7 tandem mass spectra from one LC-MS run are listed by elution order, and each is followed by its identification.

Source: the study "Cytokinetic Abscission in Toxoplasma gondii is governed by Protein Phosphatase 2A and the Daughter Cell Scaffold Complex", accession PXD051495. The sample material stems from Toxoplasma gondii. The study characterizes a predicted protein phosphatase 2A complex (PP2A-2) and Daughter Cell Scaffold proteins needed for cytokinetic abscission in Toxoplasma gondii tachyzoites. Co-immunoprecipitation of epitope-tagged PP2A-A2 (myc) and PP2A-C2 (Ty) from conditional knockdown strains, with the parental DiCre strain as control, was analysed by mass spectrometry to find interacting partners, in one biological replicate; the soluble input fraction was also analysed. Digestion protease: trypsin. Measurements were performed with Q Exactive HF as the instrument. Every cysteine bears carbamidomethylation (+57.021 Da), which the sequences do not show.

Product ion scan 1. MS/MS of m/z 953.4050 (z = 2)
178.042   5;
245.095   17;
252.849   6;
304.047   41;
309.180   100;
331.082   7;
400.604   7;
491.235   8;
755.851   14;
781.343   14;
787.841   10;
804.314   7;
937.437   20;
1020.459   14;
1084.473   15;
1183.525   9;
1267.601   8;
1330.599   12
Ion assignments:
| m/z | ion |
|---|---|
| 755.85 | y13-CH4SO++ |
| 781.34 | y6 |
| 787.84 | y13++ |
| 804.31 | b7-H2O |
| 937.44 | y8 |
| 1084.47 | y9 |
| 1183.53 | y10 |
| 1330.60 | y11 |
Plausible peptides:
1. DDTPM(ox)FVM(ox)GVNNDQYK 90%
Molecular formula: C80H120N20O30S2; Theoretical neutral mass: 1904.7921 Da; Matched intensity: 32%; Bond coverage: 6 of 15; Order not shown by the fragments: D1-T3, P4-M5, G9-V10, N11-K16

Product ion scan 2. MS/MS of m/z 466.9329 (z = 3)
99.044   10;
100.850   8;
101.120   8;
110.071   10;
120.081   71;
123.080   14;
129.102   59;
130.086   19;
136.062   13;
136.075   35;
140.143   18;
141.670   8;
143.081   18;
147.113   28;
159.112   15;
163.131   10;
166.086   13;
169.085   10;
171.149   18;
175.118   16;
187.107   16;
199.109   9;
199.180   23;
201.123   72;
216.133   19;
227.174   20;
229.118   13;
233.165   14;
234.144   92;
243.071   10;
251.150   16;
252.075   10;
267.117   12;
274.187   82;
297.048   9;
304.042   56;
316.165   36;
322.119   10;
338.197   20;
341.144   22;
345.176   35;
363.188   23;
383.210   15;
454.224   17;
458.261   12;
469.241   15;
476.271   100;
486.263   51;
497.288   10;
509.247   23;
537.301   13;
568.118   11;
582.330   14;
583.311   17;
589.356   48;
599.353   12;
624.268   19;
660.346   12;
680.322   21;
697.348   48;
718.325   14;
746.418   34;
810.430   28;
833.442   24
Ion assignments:
| m/z | ion |
|---|---|
| 129.10 | y1-H2O |
| 130.09 | y1-NH3 |
| 147.11 | y1 |
| 201.12 | a2 |
| 216.13 | y2-H2O |
| 229.12 | b2 |
| 234.14 | y2 |
| 341.14 | int(PEN) |
| 345.18 | y3-H2O |
| 363.19 | y3 |
| 458.26 | y4-H2O |
| 469.24 | int(KPEN) |
| 476.27 | y4 |
| 583.31 | b5 |
| 589.36 | y5 |
| 680.32 | b6-NH3 |
| 697.35 | b6 |
| 810.43 | b7 |
Plausible peptides:
1. DLKPENLLLESK 99%
Molecular formula: C62H107N15O21; Theoretical neutral mass: 1397.7766 Da; Matched intensity: 42%; Bond coverage: 8 of 11; Order not shown by the fragments: D1-L2, K3-E5

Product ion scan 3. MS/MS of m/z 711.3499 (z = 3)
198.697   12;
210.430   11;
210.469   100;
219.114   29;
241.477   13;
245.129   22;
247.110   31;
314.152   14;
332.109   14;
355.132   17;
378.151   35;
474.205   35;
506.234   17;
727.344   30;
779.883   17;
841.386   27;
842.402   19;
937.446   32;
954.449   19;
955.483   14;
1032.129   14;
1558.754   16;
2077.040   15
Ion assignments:
| m/z | ion |
|---|---|
| 219.11 | a2 |
| 247.11 | b2 |
| 314.15 | b3-CH4SO |
| 378.15 | b3 |
| 506.23 | int(PFFN) |
| 727.34 | y8 |
| 779.88 | y15++ |
| 841.39 | y9 |
| 937.45 | y10-NH3 |
| 1558.75 | y15 |
Plausible peptides:
1. M(ox)VMPVPFFNVINGGSHAGNK 85%
2. MVM(ox)PVPFFNVINGGSHAGNK 5%
Molecular formula: C95H146N26O26S2; Theoretical neutral mass: 2131.0343 Da; Matched intensity: 45%; Bond coverage: 5 of 19; Order not shown by the fragments: M1-V2, P4-V5, P6-I11, G13-K20

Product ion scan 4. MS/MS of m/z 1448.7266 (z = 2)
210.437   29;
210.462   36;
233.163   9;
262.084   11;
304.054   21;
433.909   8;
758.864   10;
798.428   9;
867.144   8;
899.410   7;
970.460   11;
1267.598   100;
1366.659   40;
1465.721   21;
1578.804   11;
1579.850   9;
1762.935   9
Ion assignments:
| m/z | ion |
|---|---|
| 262.08 | b2 |
| 899.41 | y9 |
| 970.46 | y10 |
| 1267.60 | y13 |
| 1366.66 | y14 |
| 1465.72 | y15 |
| 1578.80 | y16 |
| 1762.94 | y18 |
Plausible peptides:
1. NM(ox)ITGTSQADVALLVVPAEAGGFEGAFSK 90%
Molecular formula: C127H202N32O43S; Theoretical neutral mass: 2895.4324 Da; Matched intensity: 60%; Bond coverage: 8 of 28; Order not shown by the fragments: N1-M2, I3-V11, A12-L13, P17-E19, G21-K29

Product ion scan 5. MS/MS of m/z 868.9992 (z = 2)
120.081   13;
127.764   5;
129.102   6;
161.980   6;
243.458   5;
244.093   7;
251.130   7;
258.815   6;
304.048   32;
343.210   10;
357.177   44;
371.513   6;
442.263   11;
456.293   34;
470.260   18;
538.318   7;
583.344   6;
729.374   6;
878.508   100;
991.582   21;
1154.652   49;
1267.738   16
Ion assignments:
| m/z | ion |
|---|---|
| 244.09 | int(DQ) |
| 343.21 | y3 |
| 357.18 | b3 |
| 442.26 | a4 |
| 456.29 | y4 |
| 470.26 | b4 |
| 583.34 | b5 |
| 729.37 | b6-NH3 |
| 878.51 | y8 |
| 991.58 | y9 |
| 1154.65 | y10 |
| 1267.74 | y11 |
Plausible peptides:
1. LDQLIYIPLPDLPAR 99%
Molecular formula: C82H133N19O22; Theoretical neutral mass: 1735.9873 Da; Matched intensity: 78%; Bond coverage: 7 of 14; Order not shown by the fragments: L1-Q3, P8-D11, P13-R15

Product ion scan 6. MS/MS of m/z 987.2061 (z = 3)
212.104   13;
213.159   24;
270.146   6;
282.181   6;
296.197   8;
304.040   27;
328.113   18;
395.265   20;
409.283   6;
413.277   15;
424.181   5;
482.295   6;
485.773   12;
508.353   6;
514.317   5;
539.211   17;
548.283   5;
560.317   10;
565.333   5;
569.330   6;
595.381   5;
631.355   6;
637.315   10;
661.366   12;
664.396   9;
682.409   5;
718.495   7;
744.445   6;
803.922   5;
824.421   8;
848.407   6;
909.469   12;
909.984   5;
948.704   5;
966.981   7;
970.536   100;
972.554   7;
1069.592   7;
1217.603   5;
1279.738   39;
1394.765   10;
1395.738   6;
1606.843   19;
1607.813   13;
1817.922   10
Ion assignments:
| m/z | ion |
|---|---|
| 212.10 | int(PN) |
| 213.16 | b2 |
| 328.11 | int(PDD) |
| 395.27 | b4-H2O |
| 413.28 | b4 |
| 424.18 | int(DPNP) |
| 485.77 | y8++ |
| 508.35 | b5-H2O |
| 539.21 | int(PNPDD) |
| 548.28 | int(PEIAH) |
| 560.32 | y4 |
| 595.38 | b6-H2O |
| 631.36 | y5 |
| 637.32 | int(PDDPLV) |
| 661.37 | int(PEIAHL) |
| 682.41 | b7-H2O |
| 744.45 | y6 |
| 803.92 | y14++ |
| 909.47 | y16++ |
| 966.98 | y17++ |
| 970.54 | y8 |
| 1069.59 | y9 |
| 1279.74 | y11 |
| 1394.77 | y12 |
| 1606.84 | y14 |
| 1817.92 | y16 |
Plausible peptides:
1. VLLSISSLLTDPNPDDPLVPEIAHLYK 90%
Molecular formula: C136H219N31O42; Theoretical neutral mass: 2958.5954 Da; Matched intensity: 73%; Bond coverage: 12 of 26; Order not shown by the fragments: V1-L2, L3-S4, I5-T10, P12-N13, P14-D15, P17-L18, P20-E21, H24-K27

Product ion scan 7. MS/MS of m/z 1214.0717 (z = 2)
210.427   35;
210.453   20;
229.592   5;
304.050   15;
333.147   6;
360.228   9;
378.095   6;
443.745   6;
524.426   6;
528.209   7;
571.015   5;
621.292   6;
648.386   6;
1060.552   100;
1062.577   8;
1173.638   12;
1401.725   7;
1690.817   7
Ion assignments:
| m/z | ion |
|---|---|
| 360.23 | b3 |
| 378.10 | int(M(ox)DD) |
| 648.39 | y5 |
| 1060.55 | y8 |
| 1173.64 | y9 |
| 1690.82 | y13 |
Plausible peptides:
1. VFIM(ox)DDCEDLIPEWLNFVR 90%
Molecular formula: C110H163N25O33S2; Theoretical neutral mass: 2426.1287 Da; Matched intensity: 53%; Bond coverage: 5 of 18; Order not shown by the fragments: V1-I3, M4-D6, C7-L10, P12-W14, L15-R19